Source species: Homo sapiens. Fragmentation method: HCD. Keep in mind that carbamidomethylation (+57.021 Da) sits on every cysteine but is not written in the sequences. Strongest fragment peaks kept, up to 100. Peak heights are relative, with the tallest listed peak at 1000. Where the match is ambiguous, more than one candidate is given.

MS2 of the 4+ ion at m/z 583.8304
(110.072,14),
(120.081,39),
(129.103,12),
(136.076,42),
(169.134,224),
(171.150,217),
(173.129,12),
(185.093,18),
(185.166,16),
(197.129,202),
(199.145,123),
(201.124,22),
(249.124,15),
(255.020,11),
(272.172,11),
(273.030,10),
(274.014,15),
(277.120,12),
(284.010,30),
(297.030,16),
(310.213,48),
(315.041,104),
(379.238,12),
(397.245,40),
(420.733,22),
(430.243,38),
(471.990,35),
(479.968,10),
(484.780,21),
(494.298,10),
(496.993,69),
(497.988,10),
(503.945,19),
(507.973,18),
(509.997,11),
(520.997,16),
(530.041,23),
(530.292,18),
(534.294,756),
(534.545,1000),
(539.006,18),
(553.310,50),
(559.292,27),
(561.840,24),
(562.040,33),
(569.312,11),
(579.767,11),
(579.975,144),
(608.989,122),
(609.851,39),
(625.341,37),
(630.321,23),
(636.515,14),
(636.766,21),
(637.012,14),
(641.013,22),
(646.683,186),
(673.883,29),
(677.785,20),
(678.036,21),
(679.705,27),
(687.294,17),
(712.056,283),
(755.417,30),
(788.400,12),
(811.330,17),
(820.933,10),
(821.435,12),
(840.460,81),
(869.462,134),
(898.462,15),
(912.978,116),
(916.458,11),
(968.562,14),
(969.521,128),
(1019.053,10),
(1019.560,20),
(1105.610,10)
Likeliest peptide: VVPVISPMYQLHKPLAEGTPR 99%
Modifications: none | Elemental formula: C107H174N28O28S | Share of listed intensity explained: 76% | Cleavages seen: 16 of 20 | Protein match: DNA-binding protein Ikaros (IKZF1, Q13422) | Taxon: Homo sapiens | Neutral mass: 2331.292 Da
Assigned peaks: 110.07 H immonium, 136.08 Y immonium, 171.15 a2, 199.15 b2, 272.17 y2, 310.21 int(PVI), 397.25 int(PVIS), 420.73 y8^2, 430.24 y4, 484.78 y9^2, 494.30 int(PVISP), 503.95 y13^3, 534.29 y19^4, 534.55 y19^4+i, 553.31 y10^2, 559.29 y5, 579.98 y15^3, 608.99 y16^3, 609.85 y11^2, 625.34 int(PVISPM), 630.32 y6, 646.68 y17^3, 673.88 y12^2, 679.71 y18^3, 712.06 y19^3, 755.42 y13^2, 820.93 y14^2, 821.44 y14^2+i, 840.46 y8, 869.46 y15^2, 912.98 y16^2, 968.56 y9, 969.52 y17^2, 1019.05 y18^2, 1019.56 y18^2+i, 1105.61 y10